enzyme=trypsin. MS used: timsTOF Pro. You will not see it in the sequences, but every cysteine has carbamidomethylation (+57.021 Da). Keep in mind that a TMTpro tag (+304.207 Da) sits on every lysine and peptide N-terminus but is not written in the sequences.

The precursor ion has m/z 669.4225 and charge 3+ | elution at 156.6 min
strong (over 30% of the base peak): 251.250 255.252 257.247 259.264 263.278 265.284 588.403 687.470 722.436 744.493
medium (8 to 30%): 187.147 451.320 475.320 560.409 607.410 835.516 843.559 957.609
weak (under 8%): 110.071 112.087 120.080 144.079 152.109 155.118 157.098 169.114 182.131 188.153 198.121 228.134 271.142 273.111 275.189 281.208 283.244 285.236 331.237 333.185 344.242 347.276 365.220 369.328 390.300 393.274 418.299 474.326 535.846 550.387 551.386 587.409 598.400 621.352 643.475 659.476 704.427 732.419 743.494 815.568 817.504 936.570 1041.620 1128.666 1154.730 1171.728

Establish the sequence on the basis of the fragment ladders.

The precursor's neutral mass is 2005.246 Da, given m/z 669.4225 and charge 3+.

Start at 19.018 (water plus a proton) and follow the y series from the C-terminus:
y1 451.320: +432.302 = K(+304.21)
y2 550.387: +99.067 = V
y3 607.410: +57.023 = G
y4 722.436: +115.026 = D
y5 835.516: +113.080 = L/I
y6 936.570: +101.054 = T
Remainder from the last y ion to MH+: 1069.68 = a gap that this step does not resolve

Here is the b series, read from the N-terminus and starting from a proton (1.007):
b1 418.299: +417.292 = L/I with the terminal +304.21
b2 475.320: +57.021 = G
b3 588.403: +113.083 = L/I
b4 687.470: +99.067 = V
b5 744.493: +57.023 = G
b6 843.559: +99.066 = V
b7 957.609: +114.050 = N
b9 1171.728: +214.119 = a gap that could be L/I + T

The complement of y 936.570 lies 113.08 from b 957.609: L/I

The matched sequence, LGLVGVNLTLDGVK, has a theoretical mass of 2005.243 Da. Caveat: nothing in these steps tells L from I.

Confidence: 0.99
Peaks accounted for:
int(GVN): 271.142
a(1): 390.300
b(1): 418.299
y(1): 451.320
b(2): 475.320
y(2): 550.387
a(3): 560.409
b(3): 588.403
y(3): 607.410
a(4): 659.476
b(4): 687.470
y(4)-H2O: 704.427
y(4): 722.436
b(5): 744.493
a(6): 815.568
y(5)-H2O: 817.504
y(5): 835.516
b(6): 843.559
y(6): 936.570
b(7): 957.609
b(9): 1171.728